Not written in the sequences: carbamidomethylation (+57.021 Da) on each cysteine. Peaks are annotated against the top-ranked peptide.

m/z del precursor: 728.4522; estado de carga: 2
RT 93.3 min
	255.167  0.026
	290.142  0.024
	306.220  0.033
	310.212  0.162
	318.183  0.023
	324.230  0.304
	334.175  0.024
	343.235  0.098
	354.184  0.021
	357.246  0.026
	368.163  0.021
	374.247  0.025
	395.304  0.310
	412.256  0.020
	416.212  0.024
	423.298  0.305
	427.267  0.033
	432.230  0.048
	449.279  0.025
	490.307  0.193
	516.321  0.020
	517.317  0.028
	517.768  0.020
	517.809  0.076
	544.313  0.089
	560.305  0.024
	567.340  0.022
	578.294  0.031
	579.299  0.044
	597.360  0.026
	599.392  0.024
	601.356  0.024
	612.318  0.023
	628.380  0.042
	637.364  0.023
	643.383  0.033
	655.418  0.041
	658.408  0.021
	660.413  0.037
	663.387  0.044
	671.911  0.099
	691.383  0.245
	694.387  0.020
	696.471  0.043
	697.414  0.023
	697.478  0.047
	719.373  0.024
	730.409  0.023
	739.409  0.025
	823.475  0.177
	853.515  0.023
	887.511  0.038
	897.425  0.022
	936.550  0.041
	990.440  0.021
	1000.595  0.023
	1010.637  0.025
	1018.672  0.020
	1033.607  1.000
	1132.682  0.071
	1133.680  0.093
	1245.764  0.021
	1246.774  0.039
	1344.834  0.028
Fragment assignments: {"b3-H2O": 306.220, "internal PLV": 310.212, "internal GIF": 318.183, "b3": 324.230, "internal IYG": 334.175, "y3": 343.235, "a4": 395.304, "b4": 423.298, "y4": 490.307, "y9²⁺": 517.317, "internal PIYGI": 544.313, "y6-NH3": 643.383, "y6": 660.413, "y12-NH3²⁺": 663.387, "y12²⁺": 671.911, "internal PIYGIF": 691.383, "y7": 823.475, "b8": 853.515, "y8": 936.550, "y9": 1033.607, "y10": 1132.682, "y10+i": 1133.680, "y11": 1245.764}
Shortlist:
  LPLVPIYGIFPVK, almost certain, 99%
Formula: C75H118N14O15
Theoretical neutral mass: 1454.8901 Da
Precursor mass error: -0.2 ppm
Intensity explained: 75%
Backbone bonds with an ion: 10 of 12

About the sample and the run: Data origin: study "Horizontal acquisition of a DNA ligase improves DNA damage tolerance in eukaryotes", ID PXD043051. The sample was sourced from Adineta vaga. Sample conditions: material: whole animal soluble protein extract. The protein sample was treated with trypsin for digestion. Measured on timsTOF Pro.